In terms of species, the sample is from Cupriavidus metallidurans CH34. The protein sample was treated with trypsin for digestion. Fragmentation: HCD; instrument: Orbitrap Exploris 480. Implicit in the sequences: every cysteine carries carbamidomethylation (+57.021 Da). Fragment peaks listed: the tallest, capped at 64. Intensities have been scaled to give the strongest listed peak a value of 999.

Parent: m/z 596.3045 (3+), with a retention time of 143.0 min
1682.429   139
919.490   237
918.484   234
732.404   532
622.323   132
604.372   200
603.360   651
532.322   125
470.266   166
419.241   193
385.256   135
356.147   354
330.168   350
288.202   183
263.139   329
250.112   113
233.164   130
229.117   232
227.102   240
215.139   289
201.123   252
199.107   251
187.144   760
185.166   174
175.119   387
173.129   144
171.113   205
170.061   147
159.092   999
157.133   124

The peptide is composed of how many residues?
15 residues long.

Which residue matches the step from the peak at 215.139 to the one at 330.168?
Between the peaks lies a gap of 115.029, matching aspartate (D), for which the residue mass is 115.027.

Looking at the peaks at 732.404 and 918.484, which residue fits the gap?
The spacing comes out at 186.080. That corresponds to tryptophan (W), residue mass 186.079.

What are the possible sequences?
- TLDLAPEEWEALRPF, probability 99%

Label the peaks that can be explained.
y2	263.14
y3	419.24
y4	532.32
y5	603.36
y6	732.40
y7	918.48
b2	215.14
b3	330.17
a2	187.14
internal PE-CO	199.11
internal LD-CO	201.12
internal PE	227.10
internal LD	229.12
internal PEE	356.15
Imm-W	159.09
y7 isotope	919.49

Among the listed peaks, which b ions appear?
b2 and b3.